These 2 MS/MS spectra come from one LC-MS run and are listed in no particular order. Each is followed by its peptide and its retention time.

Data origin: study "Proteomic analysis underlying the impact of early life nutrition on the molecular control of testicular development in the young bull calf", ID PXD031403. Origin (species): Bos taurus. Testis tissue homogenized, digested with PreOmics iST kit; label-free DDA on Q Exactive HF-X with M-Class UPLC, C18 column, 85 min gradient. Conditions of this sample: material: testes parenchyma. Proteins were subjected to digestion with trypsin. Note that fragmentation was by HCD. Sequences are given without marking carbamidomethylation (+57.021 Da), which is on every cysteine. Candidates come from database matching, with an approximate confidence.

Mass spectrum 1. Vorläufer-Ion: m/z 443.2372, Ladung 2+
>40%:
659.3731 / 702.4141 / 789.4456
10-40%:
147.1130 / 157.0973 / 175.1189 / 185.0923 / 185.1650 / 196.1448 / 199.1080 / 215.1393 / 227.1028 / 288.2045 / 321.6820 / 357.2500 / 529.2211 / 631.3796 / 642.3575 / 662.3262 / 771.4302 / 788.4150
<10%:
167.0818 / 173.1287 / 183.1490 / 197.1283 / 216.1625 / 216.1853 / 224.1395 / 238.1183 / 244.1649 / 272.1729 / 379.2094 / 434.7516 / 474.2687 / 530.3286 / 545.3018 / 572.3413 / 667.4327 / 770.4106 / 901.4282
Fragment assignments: 147.1130 (y1 +K) | 357.2500 (y3 +PL) | 572.3413 (y5 +SQ) | 659.3731 (y6 +S) | 788.4150 (y7 +E) | 227.1028 (b2 +PE) | 529.2211 (b5 +SSQ) | 770.4106 (y7-H2O) | 199.1080 (a2)
Putative peptide: PESSQPLK
Reliability: 98%
RT: 42.7 min

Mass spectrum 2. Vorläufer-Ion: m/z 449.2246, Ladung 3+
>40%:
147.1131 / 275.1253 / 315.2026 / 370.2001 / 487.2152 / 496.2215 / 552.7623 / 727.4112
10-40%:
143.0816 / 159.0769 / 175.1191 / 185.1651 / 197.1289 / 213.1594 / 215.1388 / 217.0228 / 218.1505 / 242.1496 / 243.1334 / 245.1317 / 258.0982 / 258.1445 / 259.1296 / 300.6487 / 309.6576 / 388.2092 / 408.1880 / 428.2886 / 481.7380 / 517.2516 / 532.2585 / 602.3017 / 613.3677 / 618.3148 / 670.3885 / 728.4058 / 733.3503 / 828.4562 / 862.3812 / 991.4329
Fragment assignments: 147.1131 (y1 +K) | 618.3148 (y5) | 733.3503 (y6 +N(+0.98)) | 862.3812 (y7 +E) | 991.4329 (y8 +E) | 496.2215 (y8^2) | 552.7623 (y9^2 +I) | 602.3017 (y10^2 +V) | 143.0816 (b2 +AA) | 242.1496 (b3 +V) | 258.1445 (y2-H2O) | 259.1296 (y2-NH3) | 487.2152 (y8-H2O^2)
Putative peptide: AAVIEEN(+0.98)GREEK
Reliability: 98%
RT: 20.9 min